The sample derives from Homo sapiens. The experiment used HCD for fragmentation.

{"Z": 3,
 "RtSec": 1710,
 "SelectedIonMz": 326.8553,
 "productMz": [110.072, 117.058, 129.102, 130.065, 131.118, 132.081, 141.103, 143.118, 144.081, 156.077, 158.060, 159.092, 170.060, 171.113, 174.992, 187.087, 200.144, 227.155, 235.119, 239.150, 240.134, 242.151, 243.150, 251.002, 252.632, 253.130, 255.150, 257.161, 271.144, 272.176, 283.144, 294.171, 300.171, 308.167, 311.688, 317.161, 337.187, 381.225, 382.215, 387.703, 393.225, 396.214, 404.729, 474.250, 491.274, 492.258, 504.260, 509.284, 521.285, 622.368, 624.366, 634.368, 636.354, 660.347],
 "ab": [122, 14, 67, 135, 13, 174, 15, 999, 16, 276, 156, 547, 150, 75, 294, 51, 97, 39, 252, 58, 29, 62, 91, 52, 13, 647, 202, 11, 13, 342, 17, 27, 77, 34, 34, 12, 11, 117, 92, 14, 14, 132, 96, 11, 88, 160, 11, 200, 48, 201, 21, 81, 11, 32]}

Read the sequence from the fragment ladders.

Precursor m/z = 326.8553, charge = 3+, neutral mass = 977.544 Da.

y-ion series, C-terminus onward, starting at 19.018 (water plus a proton):
y1 156.077: +137.059 = H
y2 253.130: +97.053 = P
y3 381.225: +128.095 = K
y4 509.284: +128.059 = Q
y5 622.368: +113.084 = L/I
Between the last y ion and the whole peptide (MH+): 356.18 = a gap (residues unknown)

From these steps alone: [gap 356.18]LQKPH. L = Leu or Ile.

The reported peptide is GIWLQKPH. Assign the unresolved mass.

Gap 356.18 -> GIW (356.185)
Its calculated mass is 977.545 Da, and the precursor gives 977.544.

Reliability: very strong
Marked peaks: 143.118 [a2], 253.130 [y2], 159.092 [Imm-W], 272.176 [IW-28 internal], 156.077 [y1], 235.119 [y2-18], 622.368 [y5], 509.284 [y4], 492.258 [y4-17], 396.214 [y6-17^2], 110.072 [Imm-H], 381.225 [y3], 404.729 [y6^2], 491.274 [y4-18], 300.171 [IW internal], 171.113 [b2], 242.151 [LQ internal], 311.688 [y5^2], 257.161 [QK internal]